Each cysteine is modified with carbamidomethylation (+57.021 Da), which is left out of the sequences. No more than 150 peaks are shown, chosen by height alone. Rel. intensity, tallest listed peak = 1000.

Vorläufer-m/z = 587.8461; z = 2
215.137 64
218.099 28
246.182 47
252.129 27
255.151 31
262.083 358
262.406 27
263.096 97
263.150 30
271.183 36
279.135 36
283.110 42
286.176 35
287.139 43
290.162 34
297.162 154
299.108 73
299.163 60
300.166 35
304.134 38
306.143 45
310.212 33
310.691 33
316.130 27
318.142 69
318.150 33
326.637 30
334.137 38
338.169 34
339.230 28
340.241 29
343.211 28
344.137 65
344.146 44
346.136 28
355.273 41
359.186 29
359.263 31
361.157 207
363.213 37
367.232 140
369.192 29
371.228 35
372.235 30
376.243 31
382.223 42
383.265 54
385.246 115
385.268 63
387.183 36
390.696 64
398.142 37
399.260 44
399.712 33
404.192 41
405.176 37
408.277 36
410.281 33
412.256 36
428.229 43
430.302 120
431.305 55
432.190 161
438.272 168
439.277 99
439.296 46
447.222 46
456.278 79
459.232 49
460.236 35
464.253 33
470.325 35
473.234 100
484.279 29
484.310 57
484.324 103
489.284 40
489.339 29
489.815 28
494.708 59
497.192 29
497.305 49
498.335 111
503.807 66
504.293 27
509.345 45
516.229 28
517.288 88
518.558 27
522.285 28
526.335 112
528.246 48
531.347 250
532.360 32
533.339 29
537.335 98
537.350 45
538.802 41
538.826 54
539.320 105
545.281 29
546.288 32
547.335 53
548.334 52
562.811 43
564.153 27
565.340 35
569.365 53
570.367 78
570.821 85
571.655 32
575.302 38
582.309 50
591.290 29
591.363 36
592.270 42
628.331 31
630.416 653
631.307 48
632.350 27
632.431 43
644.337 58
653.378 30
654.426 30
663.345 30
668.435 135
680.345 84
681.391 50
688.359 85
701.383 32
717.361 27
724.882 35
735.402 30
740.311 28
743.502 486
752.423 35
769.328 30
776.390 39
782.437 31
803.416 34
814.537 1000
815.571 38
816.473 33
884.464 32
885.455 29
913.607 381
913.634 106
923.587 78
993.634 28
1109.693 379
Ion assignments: 246.182 is y2 +VK, 359.263 is y3 +I, 430.302 is y4 +A, 531.347 is y5 +T, 630.416 is y6 +V, 743.502 is y7 +I, 814.537 is y8 +A, 913.607 is y9 +V, 262.083 is b2 +NM(+15.99), 361.157 is b3 +V, 432.190 is b4 +A, 545.281 is b5 +I, 644.337 is b6 +V, 399.260 is y8-NH3²⁺, 528.246 is b5-NH3, 681.391 is b7-CH4SO, 752.423 is b8-CH4SO, 404.192 is a4, 286.176 is internal TAI, 318.150 is internal M(+15.99)VA, 383.265 is internal VAIV, 385.246 is internal AIVT, 431.305 is y4 iso1
Plausible peptides:
1. NM(+15.99)VAIVTAIVK (0.99)
PTMs: oxidation on M2 | Theoretical neutral mass: 1173.6791 Da | Mass error: -1.3 ppm | Explained intensity: 40% | Bond coverage: 8 of 10 | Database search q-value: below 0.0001 | Protein match: Long-chain-fatty-acid--CoA ligase 1 (lcf1, O60135) | Position in protein: 263-273 | Order not shown by the fragments: N1-M2, V10-K11

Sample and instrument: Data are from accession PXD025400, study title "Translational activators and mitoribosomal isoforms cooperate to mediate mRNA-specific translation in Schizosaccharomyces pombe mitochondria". Biological source: Schizosaccharomyces pombe 927. Sample details: material: mitochondria; extract: anti-cMyc immunoprecipitate. The protease used was trypsin. Analysis was carried out on timsTOF Pro.